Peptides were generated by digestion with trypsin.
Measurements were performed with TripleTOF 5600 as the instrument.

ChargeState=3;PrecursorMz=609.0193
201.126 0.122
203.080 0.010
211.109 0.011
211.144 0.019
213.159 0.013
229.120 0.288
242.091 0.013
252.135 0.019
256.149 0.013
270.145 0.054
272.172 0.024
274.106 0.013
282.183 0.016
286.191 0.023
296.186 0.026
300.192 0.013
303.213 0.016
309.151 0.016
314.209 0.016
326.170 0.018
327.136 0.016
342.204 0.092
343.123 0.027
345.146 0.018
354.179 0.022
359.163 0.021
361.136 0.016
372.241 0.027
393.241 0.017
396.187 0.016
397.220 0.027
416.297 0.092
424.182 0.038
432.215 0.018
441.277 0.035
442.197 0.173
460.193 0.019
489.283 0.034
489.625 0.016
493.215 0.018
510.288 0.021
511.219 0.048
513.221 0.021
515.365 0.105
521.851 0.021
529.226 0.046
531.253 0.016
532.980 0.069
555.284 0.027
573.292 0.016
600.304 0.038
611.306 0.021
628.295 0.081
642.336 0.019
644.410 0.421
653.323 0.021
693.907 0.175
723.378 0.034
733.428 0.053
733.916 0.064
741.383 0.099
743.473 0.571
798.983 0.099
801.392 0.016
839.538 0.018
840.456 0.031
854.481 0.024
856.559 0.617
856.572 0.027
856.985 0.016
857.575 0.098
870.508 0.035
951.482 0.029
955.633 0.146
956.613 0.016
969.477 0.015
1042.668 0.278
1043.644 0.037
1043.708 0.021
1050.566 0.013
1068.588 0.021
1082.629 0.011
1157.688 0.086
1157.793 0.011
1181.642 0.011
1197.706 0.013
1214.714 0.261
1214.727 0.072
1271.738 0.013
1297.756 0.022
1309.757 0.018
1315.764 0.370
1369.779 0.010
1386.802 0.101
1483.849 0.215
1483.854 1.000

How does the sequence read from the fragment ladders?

In neutral form, the 3+ precursor at m/z 609.0193 has a mass of 1824.036 Da.

The y series is read from the C-terminus and starts from water plus a proton (19.018):
y2 303.213: +284.195 = tentatively K + R, order unknown
y3 416.297: +113.084 = L/I
y4 515.365: +99.068 = V
y5 644.410: +129.045 = E
y6 743.473: +99.063 = V
y7 856.559: +113.086 = L/I
y8 955.633: +99.074 = V
y9 1042.668: +87.035 = S
y10 1157.688: +115.020 = D
y11 1214.714: +57.026 = G
y12 1315.764: +101.050 = T
y13 1386.802: +71.038 = A
y14 1483.849: +97.047 = P
End of the y ladder to MH+: 341.19 = residues not identified by this step

The b-ion series, read from the N-terminus, with a start of 1.007 (one proton):
b2 229.120: +228.113 = tentatively D + L/I, or E + V, or M + P, order unknown
b3 342.204: +113.084 = L/I
b5 510.288: +168.084 = tentatively A + P, order unknown
b ion 969.477: +459.189 = residues not identified by this step
b ion 1181.642: +212.165 = tentatively L/I + V, order unknown

Result: <228.113>LPATGDSVLVEVL<284.195>, incomplete where a mass is shown. Read L as L or I.

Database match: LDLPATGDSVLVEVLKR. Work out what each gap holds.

LD accounts for the 228.113 gap (calc. 228.111).
KR accounts for the 284.195 gap (calc. 284.196).
Calculated mass 1824.036 Da; observed 1824.036 Da.

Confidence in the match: very high
Ion assignments: {"a2": 201.126, "b2-18": 211.109, "int. LP": 211.144, "int. VL": 213.159, "b2": 229.120, "int. PAT-18": 252.135, "int. PAT": 270.145, "int. TGD": 274.106, "int. LPA": 282.183, "y2-17": 286.191, "int. SVL": 300.192, "y2": 303.213, "a3": 314.209, "int. DLP": 326.170, "b3": 342.204, "int. TGDS": 361.136, "y6^2": 372.241, "y3": 416.297, "int. PATGD": 442.197, "b5": 510.288, "y4": 515.365, "int. PATGDS": 529.226, "y15^3": 532.980, "y5": 644.410, "y13^2": 693.907, "y14-18^2": 733.428, "y14-17^2": 733.916, "y6": 743.473, "y15^2": 798.983, "y7-17": 839.538, "y7": 856.559, "b10-18": 951.482, "y8": 955.633, "b10": 969.477, "y9": 1042.668, "y10": 1157.688, "b12": 1181.642, "y11-17": 1197.706, "y11": 1214.714, "y12-18": 1297.756, "y12": 1315.764, "y13-17": 1369.779, "y13": 1386.802, "y14": 1483.849}